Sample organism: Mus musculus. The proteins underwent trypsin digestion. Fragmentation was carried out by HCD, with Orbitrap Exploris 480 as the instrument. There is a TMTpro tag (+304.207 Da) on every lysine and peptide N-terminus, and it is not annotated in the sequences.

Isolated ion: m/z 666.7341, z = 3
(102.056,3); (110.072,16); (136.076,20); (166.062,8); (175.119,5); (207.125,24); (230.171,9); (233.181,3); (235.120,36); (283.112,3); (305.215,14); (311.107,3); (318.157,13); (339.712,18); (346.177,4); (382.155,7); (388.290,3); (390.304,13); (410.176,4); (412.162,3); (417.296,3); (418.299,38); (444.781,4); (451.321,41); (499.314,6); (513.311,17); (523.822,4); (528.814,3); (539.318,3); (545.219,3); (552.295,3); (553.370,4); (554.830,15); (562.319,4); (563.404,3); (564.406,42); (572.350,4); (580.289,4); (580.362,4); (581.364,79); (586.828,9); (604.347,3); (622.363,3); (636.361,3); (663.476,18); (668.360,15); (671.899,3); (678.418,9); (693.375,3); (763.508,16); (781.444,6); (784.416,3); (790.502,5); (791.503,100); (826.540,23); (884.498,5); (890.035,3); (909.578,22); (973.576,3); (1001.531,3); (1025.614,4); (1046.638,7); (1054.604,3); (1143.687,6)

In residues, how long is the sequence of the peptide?
11 residues long.

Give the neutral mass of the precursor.
Evaluating 3 × (m/z − 1.00728) gives 1997.180 Da.

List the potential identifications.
{"IYPLPHM[Oxidation]YVIK": 0.99}

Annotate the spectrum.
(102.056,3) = n/a; (110.072,16) = imm H; (136.076,20) = imm Y; (166.062,8) = n/a; (175.119,5) = n/a; (207.125,24) = int. PH-CO; (230.171,9) = n/a; (233.181,3) = n/a; (235.120,36) = int. PH; (283.112,3) = int. M[Oxidation]Y-CO; (305.215,14) = tag ion; (311.107,3) = int. M[Oxidation]Y; (318.157,13) = n/a; (339.712,18) = n/a; (346.177,4) = n/a; (382.155,7) = int. PHM[Oxidation]; (388.290,3) = n/a; (390.304,13) = a1; (410.176,4) = int. M[Oxidation]YV; (412.162,3) = n/a; (417.296,3) = n/a; (418.299,38) = b1; (444.781,4) = n/a; (451.321,41) = y1; (499.314,6) = n/a; (513.311,17) = b6++; (523.822,4) = n/a; (528.814,3) = n/a; (539.318,3) = n/a; (545.219,3) = int. PHM[Oxidation]Y; (552.295,3) = n/a; (553.370,4) = a2; (554.830,15) = n/a; (562.319,4) = n/a; (563.404,3) = n/a; (564.406,42) = y2; (572.350,4) = y7-CH4SO++; (580.289,4) = n/a; (580.362,4) = n/a; (581.364,79) = b2; (586.828,9) = b7++; (604.347,3) = y7++; (622.363,3) = n/a; (636.361,3) = n/a; (663.476,18) = y3; (668.360,15) = b8++; (671.899,3) = n/a; (678.418,9) = b3; (693.375,3) = n/a; (763.508,16) = a4; (781.444,6) = n/a; (784.416,3) = n/a; (790.502,5) = n/a; (791.503,100) = b4; (826.540,23) = y4; (884.498,5) = n/a; (890.035,3) = n/a; (909.578,22) = y5-CH4SO; (973.576,3) = y5; (1001.531,3) = n/a; (1025.614,4) = b6; (1046.638,7) = y6-CH4SO; (1054.604,3) = n/a; (1143.687,6) = y7-CH4SO

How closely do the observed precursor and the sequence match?
Computed m/z 666.7296, giving +6.8 ppm error.

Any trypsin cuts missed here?
Zero.